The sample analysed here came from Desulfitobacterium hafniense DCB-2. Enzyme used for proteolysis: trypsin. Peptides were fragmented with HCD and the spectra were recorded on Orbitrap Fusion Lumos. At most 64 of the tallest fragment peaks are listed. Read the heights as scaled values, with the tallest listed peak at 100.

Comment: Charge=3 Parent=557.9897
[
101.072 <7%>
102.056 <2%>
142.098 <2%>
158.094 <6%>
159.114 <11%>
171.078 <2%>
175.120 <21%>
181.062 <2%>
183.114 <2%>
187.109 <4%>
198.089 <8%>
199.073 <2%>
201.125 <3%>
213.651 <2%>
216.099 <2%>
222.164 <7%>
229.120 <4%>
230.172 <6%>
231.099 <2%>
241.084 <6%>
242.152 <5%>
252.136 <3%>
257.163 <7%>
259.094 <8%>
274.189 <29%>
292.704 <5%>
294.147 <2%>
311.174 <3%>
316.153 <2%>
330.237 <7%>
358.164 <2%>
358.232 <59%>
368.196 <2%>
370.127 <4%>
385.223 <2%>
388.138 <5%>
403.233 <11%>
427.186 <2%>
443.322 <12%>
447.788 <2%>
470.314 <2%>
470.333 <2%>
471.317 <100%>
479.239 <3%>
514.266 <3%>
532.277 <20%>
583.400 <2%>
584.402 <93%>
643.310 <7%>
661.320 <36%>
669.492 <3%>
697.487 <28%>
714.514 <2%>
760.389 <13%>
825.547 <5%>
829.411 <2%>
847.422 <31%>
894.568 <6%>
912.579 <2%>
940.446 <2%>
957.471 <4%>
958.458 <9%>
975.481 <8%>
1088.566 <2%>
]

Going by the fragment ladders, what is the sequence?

Precursor neutral mass is 1670.947 Da (m/z 557.9897, charge state 3+).

For the y series, read from the C-terminus and start from water plus a proton (19.018):
y1 175.120: +156.102 = R
y2 274.189: +99.069 = V
y3 403.233: +129.044 = E
y4 532.277: +129.044 = E
y5 661.320: +129.043 = E
y6 760.389: +99.069 = V
y7 847.422: +87.033 = S
y8 975.481: +128.059 = Q
y9 1088.566: +113.085 = L/I
Delta (MH+ - last y): 583.39 = an open gap

b fragments, read from the N-terminus, starting with one proton (1.007):
b1 358.232: +357.225 = Q with the terminal +229.16
b2 471.317: +113.085 = L/I
b3 584.402: +113.085 = L/I
b4 697.487: +113.085 = L/I
b5 825.547: +128.060 = Q
b6 912.579: +87.032 = S

The assignment is [TMT6plex]-QILLQSVEEEVR, and calculation gives its mass as 1670.941 Da. The steps do not tell L from I, so the letters chosen there are not shown by the ladders.

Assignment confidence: 99%
Annotation: {"immonium Q": 101.072, "immonium E": 102.056, "y(1)-NH3+": 158.094, "int(SV-CO)": 159.114, "y(1)+": 175.120, "int(SV)": 187.109, "int(QS-H2O)": 198.089, "int(VE-CO)": 201.125, "int(QS)": 216.099, "int(VE)": 229.120, "cleaved tag": 230.172, "int(EE-CO)": 231.099, "int(EE-H2O)": 241.084, "int(LQ)": 242.152, "y(2)-NH3+": 257.163, "int(EE)": 259.094, "y(2)+": 274.189, "int(SVE)": 316.153, "a(1)+": 330.237, "int(VEE)": 358.164, "b(1)+": 358.232, "int(EEE-H2O)": 370.127, "y(3)-H2O+": 385.223, "int(EEE)": 388.138, "y(3)+": 403.233, "a(2)+": 443.322, "b(2)+": 471.317, "y(8)-H2O++": 479.239, "y(4)-H2O+": 514.266, "y(4)+": 532.277, "b(3)+": 584.402, "y(5)-H2O+": 643.310, "y(5)+": 661.320, "a(4)+": 669.492, "b(4)+": 697.487, "y(6)+": 760.389, "b(5)+": 825.547, "y(7)-H2O+": 829.411, "y(7)+": 847.422, "b(6)-H2O+": 894.568, "b(6)+": 912.579, "y(8)-H2O+": 957.471, "y(8)-NH3+": 958.458, "y(8)+": 975.481, "y(9)+": 1088.566}